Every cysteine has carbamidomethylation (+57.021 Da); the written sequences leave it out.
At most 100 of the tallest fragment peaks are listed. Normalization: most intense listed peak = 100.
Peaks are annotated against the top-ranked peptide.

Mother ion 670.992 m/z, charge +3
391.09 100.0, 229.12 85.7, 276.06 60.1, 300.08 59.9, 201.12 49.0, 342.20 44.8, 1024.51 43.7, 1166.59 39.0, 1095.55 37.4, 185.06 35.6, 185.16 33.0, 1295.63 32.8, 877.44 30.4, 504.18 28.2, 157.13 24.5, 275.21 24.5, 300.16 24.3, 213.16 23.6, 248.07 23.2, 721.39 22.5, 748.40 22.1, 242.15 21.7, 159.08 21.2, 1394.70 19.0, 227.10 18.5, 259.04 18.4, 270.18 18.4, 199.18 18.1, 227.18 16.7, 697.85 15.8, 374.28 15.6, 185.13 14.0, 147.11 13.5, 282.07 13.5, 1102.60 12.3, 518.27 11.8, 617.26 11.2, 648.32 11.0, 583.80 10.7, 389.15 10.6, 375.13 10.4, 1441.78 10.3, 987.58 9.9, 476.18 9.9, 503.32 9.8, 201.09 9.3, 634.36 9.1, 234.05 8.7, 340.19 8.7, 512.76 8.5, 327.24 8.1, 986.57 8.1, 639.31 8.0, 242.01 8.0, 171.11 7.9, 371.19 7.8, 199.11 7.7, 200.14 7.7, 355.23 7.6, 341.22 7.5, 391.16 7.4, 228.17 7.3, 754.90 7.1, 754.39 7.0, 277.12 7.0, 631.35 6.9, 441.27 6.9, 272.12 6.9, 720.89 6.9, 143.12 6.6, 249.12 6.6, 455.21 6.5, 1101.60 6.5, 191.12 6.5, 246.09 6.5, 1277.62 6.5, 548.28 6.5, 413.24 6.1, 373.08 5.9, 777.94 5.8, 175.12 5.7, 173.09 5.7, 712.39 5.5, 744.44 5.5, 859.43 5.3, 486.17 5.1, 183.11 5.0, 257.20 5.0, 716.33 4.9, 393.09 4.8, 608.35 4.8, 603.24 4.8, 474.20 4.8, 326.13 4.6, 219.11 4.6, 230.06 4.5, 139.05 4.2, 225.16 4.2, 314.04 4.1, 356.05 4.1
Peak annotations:
147.11	y(1)
275.21	y(2)
374.28	y(3)
503.32	y(4)
634.36	y(5)
748.40	y(6)
877.44	y(7)
1024.51	y(8)
512.76	y(8)++
1095.55	y(9)
548.28	y(9)++
1166.59	y(10)
583.80	y(10)++
1295.63	y(11)
648.32	y(11)++
1394.70	y(12)
697.85	y(12)++
754.39	y(13)++
276.06	b(2)
391.09	b(3)
504.18	b(4)
617.26	b(5)
716.33	b(6)
257.20	y(2)-H2O
859.43	y(7)-H2O
1277.62	y(11)-H2O
639.31	y(11)-H2O++
373.08	b(3)-H2O
486.17	b(4)-H2O
248.07	a(2)
476.18	a(4)
272.12	EAA internal
300.16	VEA internal
342.20	DLI internal
371.19	VEAA internal
375.13	ENM internal
389.15	CDL internal
391.16	FEN internal
413.24	IVEA internal
441.27	DLIV internal
474.20	NMEV internal
754.90	y(13)++ isotope
Sequence: DCDLIVEAAFENMEVKK
Posterior probability: 99%
Theoretical neutral mass: 2009.9438 Da; Backbone bonds with an ion: 15 of 16; Residues the ladder does not order: D1-C2

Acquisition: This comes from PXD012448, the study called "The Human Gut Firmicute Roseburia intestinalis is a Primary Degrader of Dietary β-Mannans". The sample analysed here came from Roseburia intestinalis L1-82. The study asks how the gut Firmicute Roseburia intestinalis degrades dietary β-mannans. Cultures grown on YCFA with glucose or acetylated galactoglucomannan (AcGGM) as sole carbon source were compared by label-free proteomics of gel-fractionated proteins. Conditions of this sample: strain: L1-82; genome: PRJNA30005; medium: YCFA with 0.5% glucose; time: mid-exponential phase. Enzyme used for proteolysis: trypsin. Fragmentation was carried out by HCD, with Q Exactive as the instrument.